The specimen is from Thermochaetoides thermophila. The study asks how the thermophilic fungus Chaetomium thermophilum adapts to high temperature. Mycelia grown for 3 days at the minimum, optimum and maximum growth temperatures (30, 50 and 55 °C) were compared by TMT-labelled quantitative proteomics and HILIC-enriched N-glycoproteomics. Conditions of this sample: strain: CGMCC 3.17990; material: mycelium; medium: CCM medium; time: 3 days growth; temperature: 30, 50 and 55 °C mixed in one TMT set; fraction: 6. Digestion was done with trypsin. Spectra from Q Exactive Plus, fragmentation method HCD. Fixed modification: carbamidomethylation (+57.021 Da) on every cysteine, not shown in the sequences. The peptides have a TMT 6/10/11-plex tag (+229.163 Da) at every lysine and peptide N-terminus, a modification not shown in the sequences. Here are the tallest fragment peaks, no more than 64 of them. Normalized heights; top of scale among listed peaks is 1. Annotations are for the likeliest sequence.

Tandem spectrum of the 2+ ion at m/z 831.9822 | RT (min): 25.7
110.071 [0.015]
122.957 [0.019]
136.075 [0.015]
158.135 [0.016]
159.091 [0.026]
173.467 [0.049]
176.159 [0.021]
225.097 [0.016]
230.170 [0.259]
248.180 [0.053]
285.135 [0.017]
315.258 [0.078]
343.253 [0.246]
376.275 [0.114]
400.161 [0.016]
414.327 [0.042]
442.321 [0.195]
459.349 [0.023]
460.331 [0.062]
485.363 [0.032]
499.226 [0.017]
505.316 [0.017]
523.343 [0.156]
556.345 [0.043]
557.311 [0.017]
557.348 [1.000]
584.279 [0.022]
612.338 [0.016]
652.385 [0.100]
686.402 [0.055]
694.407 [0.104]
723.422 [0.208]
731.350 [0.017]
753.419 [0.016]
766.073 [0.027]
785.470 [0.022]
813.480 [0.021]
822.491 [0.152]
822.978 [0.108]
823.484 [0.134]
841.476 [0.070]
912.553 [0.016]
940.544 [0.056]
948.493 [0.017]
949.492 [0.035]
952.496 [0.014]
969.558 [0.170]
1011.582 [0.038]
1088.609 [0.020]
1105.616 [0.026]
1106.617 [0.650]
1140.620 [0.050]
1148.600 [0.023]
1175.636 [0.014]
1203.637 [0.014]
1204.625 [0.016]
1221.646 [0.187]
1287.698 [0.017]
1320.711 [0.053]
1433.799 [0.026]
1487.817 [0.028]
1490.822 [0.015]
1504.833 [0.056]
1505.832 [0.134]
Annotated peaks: 376.275 (y1 +K), 523.343 (y2 +F), 652.385 (y3 +E), 723.422 (y4 +A), 822.491 (y5 +V), 969.558 (y6 +F), 1106.617 (y7 +H), 1221.646 (y8 +N[Deamidated]), 1320.711 (y9 +V), 343.253 (b1 +L), 442.321 (b2 +V), 557.348 (b3 +N[Deamidated]), 694.407 (b4 +H), 841.476 (b5 +F), 940.544 (b6 +V), 1011.582 (b7 +A), 1140.620 (b8 +E), 1287.698 (b9 +F), 1088.609 (y7-H2O), 1203.637 (y8-H2O), 1204.625 (y8-NH3), 315.258 (a1), 414.327 (a2), 813.480 (a5), 912.553 (a6), 822.978 (p-H2O 2+), 285.135 (int(HF)), 400.161 (int(N[Deamidated]HF)), 499.226 (int(VN[Deamidated]HF)), 110.071 (immonium H), 230.170 (tag ion), 823.484 (p-H2O 2+ M+1)
Suggested sequence: LVN[Deamidated]HFVAEFK [99%]
Mods: deamidation on N3; Molecular formula: C74[13C]8H125N15[15N]2O19; Monoisotopic mass: 1661.9547 Da; Precursor error: -2.9 ppm; Share of listed intensity explained: 82%; Measured neutral mass: 1661.950 Da